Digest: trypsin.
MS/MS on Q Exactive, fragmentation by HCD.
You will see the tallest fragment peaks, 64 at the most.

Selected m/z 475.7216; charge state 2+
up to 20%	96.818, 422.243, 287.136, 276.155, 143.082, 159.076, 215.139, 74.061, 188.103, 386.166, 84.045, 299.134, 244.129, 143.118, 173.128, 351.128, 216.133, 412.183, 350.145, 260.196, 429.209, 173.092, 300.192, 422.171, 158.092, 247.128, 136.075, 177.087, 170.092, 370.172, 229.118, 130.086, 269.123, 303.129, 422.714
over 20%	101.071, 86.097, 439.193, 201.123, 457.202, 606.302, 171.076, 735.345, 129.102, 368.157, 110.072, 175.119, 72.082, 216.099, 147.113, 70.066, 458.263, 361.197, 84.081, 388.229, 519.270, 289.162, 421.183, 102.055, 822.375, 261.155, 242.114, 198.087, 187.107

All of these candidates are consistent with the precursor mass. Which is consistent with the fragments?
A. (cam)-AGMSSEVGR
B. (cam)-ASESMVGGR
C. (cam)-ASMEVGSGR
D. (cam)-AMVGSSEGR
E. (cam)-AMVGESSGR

Option: B; peptide: (cam)-ASESMVGGR. The b and y ions that match come to 2 for A, 8 for B, 4 for C, 2 for D and 2 for E.

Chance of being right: 85%
Ion assignments:
imm(V)	72.082
imm(E-H2O)	84.045
a1	101.071
imm(E)	102.055
y1-NH3	158.092
y1	175.119
a2	188.103
b2-H2O	198.087
b2	216.099
y3	289.162
y4	388.229
y5	519.270
y6	606.302
y7	735.345
y8	822.375